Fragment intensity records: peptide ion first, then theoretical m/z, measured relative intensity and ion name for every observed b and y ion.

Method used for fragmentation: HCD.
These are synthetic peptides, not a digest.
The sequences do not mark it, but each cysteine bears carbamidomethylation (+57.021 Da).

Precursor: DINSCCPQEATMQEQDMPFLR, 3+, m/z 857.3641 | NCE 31
175.119 : 999 (y1)
229.118 : 559 (b2)
266.666 : 49 (y4^2)
288.203 : 151 (y2)
343.161 : 322 (b3)
430.193 : 180 (b4)
435.271 : 28 (y3)
532.324 : 748 (y4)
582.279 : 12 (y9^2)
590.224 : 56 (b5)
663.365 : 334 (y5)
698.323 : 291 (y11^2)
750.255 : 92 (b6)
778.392 : 458 (y6)
862.393 : 159 (y14^2)
906.450 : 346 (y7)
975.366 : 12 (b8)
1035.493 : 542 (y8)
1104.408 : 14 (b9)
1163.551 : 315 (y9)
1175.446 : 9 (b10)
1276.493 : 82 (b11)
1294.592 : 85 (y10)
1395.640 : 57 (y11)

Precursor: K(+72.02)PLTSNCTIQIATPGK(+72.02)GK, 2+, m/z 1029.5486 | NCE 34
147.113 : 96 (y1)
204.134 : 65 (y2)
298.176 : 109 (b2)
404.250 : 72 (y3)
411.260 : 326 (b3)
461.272 : 61 (y4)
512.308 : 53 (b4)
558.325 : 999 (y5)
659.372 : 302 (y6)
730.409 : 143 (y7)
843.493 : 64 (y8)
971.552 : 100 (y9)

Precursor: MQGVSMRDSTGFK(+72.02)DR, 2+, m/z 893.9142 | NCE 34
175.119 : 539 (y1)
260.106 : 422 (b2)
317.128 : 3 (b3)
416.196 : 685 (b4)
453.202 : 5 (b8^2)
499.233 : 2 (y8^2)
503.228 : 35 (b5)
547.242 : 94 (b10^2)
634.269 : 42 (b6)
637.330 : 2 (y4)
649.287 : 8 (b12^2)
686.320 : 3 (y11^2)
790.370 : 10 (b7)
795.400 : 26 (y6)
828.394 : 4 (y14^2)
905.397 : 6 (b8)
1371.632 : 999 (y11)

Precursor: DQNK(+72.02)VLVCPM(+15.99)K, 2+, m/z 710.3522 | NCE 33
147.113 : 237 (y1)
244.093 : 541 (b2)
294.148 : 129 (y2)
358.136 : 211 (b3)
391.201 : 999 (y3)
558.252 : 539 (b4)
657.320 : 134 (b5)

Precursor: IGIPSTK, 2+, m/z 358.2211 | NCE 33
147.113 : 999 (y1)
171.113 : 194 (b2)
248.160 : 321 (y2)
335.193 : 266 (y3)
432.245 : 969 (y4)
602.351 : 196 (y6)

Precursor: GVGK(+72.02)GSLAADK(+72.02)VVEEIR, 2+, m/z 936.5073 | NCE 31
175.119 : 932 (y1)
214.119 : 202 (b3)
288.203 : 374 (y2)
414.235 : 307 (b4)
417.246 : 139 (y3)
471.256 : 187 (b5)
530.288 : 47 (y8^2)
546.288 : 252 (y4)
558.288 : 72 (b6)
645.357 : 403 (y5)
671.372 : 49 (b7)
728.388 : 400 (b14^2)
744.425 : 999 (y6)
813.446 : 57 (b9)
928.473 : 107 (b10)
944.541 : 141 (y7)
1059.568 : 371 (y8)
1130.605 : 861 (y9)
1201.642 : 712 (y10)
1227.658 : 23 (b12)
1314.726 : 152 (y11)
1401.758 : 187 (y12)
1458.780 : 396 (y13)

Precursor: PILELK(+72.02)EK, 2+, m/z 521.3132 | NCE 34
147.113 : 130 (y1)
211.144 : 335 (b2)
276.155 : 66 (y2)
324.228 : 62 (b3)
453.271 : 46 (b4)
476.271 : 230 (y3)
566.355 : 15 (b5)
589.356 : 231 (y4)
718.398 : 248 (y5)
766.471 : 9 (b6)
831.482 : 999 (y6)
944.566 : 285 (y7)

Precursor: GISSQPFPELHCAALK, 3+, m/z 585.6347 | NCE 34
147.113 : 151 (y1)
171.113 : 436 (b2)
258.145 : 138 (b3)
260.197 : 72 (y2)
331.234 : 33 (y3)
345.177 : 15 (b4)
350.184 : 30 (y6^2)
402.271 : 40 (y4)
406.726 : 30 (y7^2)
471.247 : 20 (y8^2)
473.235 : 13 (b5)
519.774 : 845 (y9^2)
562.302 : 151 (y5)
570.288 : 12 (b6)
593.308 : 164 (y10^2)
641.834 : 197 (y11^2)
699.361 : 225 (y6)
792.896 : 11 (y14^2)
812.445 : 185 (y7)
941.487 : 79 (y8)
1038.540 : 999 (y9)
1185.609 : 101 (y10)
1282.661 : 279 (y11)

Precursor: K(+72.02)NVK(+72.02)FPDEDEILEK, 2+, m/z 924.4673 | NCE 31
147.113 : 110 (y1)
276.155 : 80 (y2)
315.166 : 828 (b2)
389.239 : 114 (y3)
414.235 : 999 (b3)
487.253 : 2 (b7^2)
502.324 : 88 (y4)
609.288 : 1 (b9^2)
614.351 : 238 (b4)
617.796 : 20 (y10^2)
631.366 : 115 (y5)
673.809 : 7 (b10^2)
717.854 : 4 (y11^2)
730.351 : 3 (b11^2)
746.393 : 40 (y6)
761.419 : 105 (b5)
851.415 : 1 (b13^2)
875.436 : 89 (y7)
973.499 : 9 (b7)
990.463 : 70 (y8)
1087.515 : 832 (y9)
1102.542 : 1 (b8)
1217.568 : 14 (b9)
1234.584 : 514 (y10)
1346.611 : 11 (b10)
1434.700 : 223 (y11)
1533.768 : 92 (y12)
1572.779 : 2 (b12)
1647.811 : 6 (y13)
1701.822 : 1 (b13)